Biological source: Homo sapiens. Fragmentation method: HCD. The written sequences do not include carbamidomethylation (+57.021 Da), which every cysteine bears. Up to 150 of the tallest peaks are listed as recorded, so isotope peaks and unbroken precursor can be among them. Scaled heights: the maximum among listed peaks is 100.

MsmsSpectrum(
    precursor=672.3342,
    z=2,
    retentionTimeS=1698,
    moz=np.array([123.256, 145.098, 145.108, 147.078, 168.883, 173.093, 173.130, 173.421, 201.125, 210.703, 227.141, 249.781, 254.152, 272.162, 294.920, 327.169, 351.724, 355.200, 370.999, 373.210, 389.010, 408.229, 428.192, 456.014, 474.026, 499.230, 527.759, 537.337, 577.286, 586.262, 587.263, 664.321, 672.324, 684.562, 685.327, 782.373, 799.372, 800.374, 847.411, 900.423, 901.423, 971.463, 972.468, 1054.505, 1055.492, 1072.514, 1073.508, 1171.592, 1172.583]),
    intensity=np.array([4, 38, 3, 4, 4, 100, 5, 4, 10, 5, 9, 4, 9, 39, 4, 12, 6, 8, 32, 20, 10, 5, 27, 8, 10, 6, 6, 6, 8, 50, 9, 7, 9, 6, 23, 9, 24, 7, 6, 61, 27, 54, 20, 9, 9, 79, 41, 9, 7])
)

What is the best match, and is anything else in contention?
- TAVTATNVSAHGSQ - firm, 99%

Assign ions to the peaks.
147.078 [y1+] | 428.192 [y4+] | 499.230 [y5+] | 586.262 [y6+] | 685.327 [y7+] | 799.372 [y8+] | 900.423 [y9+] | 971.463 [y10+] | 1072.514 [y11+] | 1171.592 [y12+] | 173.093 [b2+] | 272.162 [b3+] | 373.210 [b4+] | 1054.505 [y11-H2O+] | 1055.492 [y11-NH3+] | 527.759 [y11-H2O++] | 577.286 [y12-H2O++] | 254.152 [b3-H2O+] | 355.200 [b4-H2O+] | 145.098 [a2+] | 173.130 [internal VT-CO] | 201.125 [internal VT] | 587.263 [y6+ isotope] | 800.374 [y8+ isotope] | 901.423 [y9+ isotope] | 972.468 [y10+ isotope] | 1073.508 [y11+ isotope]

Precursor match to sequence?
By calculation the m/z is 672.3311, which means an error of +4.6 ppm.

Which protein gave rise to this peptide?
Pre-B-cell leukemia transcription factor 1 (PBX1, P40424), residues 309 to 322.